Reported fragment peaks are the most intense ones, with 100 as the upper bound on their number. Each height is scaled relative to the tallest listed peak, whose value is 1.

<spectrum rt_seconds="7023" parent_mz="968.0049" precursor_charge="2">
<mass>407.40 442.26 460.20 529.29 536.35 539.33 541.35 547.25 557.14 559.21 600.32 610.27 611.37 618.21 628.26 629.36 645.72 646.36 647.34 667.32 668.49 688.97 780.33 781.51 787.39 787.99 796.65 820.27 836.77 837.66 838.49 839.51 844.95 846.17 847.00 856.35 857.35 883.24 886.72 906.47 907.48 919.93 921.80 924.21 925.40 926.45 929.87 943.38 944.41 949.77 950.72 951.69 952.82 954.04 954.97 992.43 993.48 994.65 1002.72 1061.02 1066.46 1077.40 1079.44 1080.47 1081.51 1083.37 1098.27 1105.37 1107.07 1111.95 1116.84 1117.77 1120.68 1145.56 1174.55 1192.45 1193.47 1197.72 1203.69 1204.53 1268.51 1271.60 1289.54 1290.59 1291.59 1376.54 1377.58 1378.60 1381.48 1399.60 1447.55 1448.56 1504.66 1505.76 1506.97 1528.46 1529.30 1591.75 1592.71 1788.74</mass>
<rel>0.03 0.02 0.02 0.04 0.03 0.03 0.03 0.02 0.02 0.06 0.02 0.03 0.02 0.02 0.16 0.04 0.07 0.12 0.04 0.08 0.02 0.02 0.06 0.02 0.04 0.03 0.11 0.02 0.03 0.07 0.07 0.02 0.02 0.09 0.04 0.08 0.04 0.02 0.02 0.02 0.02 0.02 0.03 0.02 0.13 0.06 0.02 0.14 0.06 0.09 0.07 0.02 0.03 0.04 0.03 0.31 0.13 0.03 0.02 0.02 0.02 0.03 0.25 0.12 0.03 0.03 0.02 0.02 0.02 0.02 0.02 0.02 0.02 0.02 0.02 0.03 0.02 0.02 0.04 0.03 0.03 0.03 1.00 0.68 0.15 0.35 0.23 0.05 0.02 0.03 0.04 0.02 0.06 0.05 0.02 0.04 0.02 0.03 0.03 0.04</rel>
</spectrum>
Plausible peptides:
  LMVSGASPLSPDIMEFLK, 99%
PTMs: none | Calculated monoisotopic mass: 1933.9893 Da | Explained intensity: 71% | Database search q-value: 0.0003 | Protein: Long-chain-fatty-acid--CoA ligase (KIW84_065650, A0A9D5A7Q7) | Taxon: Pisum sativum | Measured neutral mass: 1933.995 Da | Stretches of unproven order: L1-M2, G5-A6, P11-D12, E15-L17
Fragment matches:
1289.54 → y11
1290.59 → y11+i
1376.54 → y12
992.43 → y8
1079.44 → y9
1377.58 → y12+i
628.26 → b7-18
943.38 → b10
925.40 → b10-18
993.48 → y8+i
646.36 → b7
1080.47 → y9+i
796.65 → y15^2
846.17 → y16^2
856.35 → b9
667.32 → y5
944.41 → b10+i
780.33 → y6
559.21 → b6
1504.66 → y14
926.45 → b10-18+i
1505.76 → y14+i
629.36 → b7-18+i
647.34 → b7+i
1788.74 → b17
857.35 → b9+i
1591.75 → y15
1399.60 → b14
1192.45 → y10
1268.51 → b13
1592.71 → y15+i
1271.60 → y11-18
536.35 → y4
1193.47 → y10+i
781.51 → y6+i
1174.55 → y10-18
668.49 → y5+i
618.21 → a7

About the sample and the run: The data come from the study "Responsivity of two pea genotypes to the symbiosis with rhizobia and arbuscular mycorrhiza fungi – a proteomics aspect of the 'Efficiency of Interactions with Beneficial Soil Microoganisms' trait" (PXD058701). The sample derives from Lathyrus oleraceus. Experimental condition: strain: k-3358 (low responsive); material: root; treatment: non-inoculated control; time: 4 weeks growth; medium: non-sterile soil. Digested with trypsin. Peptides were fragmented with CID and the spectra were recorded on LTQ Orbitrap. Fragments were measured at unit resolution, so match them within 0.5 m/z.